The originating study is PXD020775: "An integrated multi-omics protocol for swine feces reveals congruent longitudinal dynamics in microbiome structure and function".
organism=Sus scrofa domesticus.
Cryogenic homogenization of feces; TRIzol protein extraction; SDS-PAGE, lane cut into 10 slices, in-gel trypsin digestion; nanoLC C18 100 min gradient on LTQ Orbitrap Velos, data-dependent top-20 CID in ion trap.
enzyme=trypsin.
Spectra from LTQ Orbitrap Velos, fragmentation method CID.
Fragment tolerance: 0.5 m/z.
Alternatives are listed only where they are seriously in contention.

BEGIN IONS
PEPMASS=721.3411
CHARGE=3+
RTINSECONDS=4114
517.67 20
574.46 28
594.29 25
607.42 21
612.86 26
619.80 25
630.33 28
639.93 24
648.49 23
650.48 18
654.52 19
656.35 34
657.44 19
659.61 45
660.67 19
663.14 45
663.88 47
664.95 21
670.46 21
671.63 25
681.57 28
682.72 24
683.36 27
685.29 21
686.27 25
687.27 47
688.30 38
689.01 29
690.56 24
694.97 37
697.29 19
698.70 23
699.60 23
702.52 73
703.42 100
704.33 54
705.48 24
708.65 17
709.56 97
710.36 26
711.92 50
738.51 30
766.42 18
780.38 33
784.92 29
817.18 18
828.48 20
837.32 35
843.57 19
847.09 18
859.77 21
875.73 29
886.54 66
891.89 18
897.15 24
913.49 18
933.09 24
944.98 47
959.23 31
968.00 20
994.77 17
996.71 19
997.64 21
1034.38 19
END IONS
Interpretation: TN(+0.98)GVSQVFYLNTGDASNFAR
Match confidence: 0.60
Also possible: -
Measured neutral mass: 2161.001 Da
Peak assignments: {"y5": 594.29, "b11++": 612.86, "b12++": 663.14, "b7": 687.27, "y13++": 738.51, "y7": 780.38, "b15++": 784.92, "b16++": 828.48, "y8": 837.32, "y17++": 944.98, "b18++": 959.23}